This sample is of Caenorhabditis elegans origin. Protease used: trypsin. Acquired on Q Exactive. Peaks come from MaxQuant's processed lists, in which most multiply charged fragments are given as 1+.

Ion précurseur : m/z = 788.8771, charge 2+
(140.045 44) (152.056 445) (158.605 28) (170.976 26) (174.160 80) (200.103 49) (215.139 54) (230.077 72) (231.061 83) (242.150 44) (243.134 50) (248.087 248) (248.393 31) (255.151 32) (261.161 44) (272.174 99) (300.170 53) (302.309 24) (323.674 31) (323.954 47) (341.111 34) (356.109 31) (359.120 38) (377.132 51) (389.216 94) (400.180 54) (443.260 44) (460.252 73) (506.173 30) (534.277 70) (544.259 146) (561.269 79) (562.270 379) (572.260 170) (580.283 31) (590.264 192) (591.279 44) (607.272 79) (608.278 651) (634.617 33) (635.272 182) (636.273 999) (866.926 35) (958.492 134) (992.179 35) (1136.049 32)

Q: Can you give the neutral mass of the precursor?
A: 1575.740 Da, the result of (m/z minus 1.00728) times 2.

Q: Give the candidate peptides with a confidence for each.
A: FLQAVADNVLEEDN, probability 99%

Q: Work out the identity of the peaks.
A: 230.077: y2-H2O, 231.061: y2-NH3, 248.087: y2, 261.161: b2, 359.120: y3-H2O, 377.132: y3, 389.216: b3, 460.252: b4, 506.173: y4, 958.492: b9

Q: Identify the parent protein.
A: rRNA biogenesis protein RRP5 (let-716, Q18038), residues 1730 to 1743.

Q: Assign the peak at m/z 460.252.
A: m/z 460.252 is b4: the first 4 residues (FLQA), charge 1+.

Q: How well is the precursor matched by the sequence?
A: -1.3 ppm, based on a calculated m/z of 788.8781.

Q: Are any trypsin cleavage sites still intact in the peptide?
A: No, none.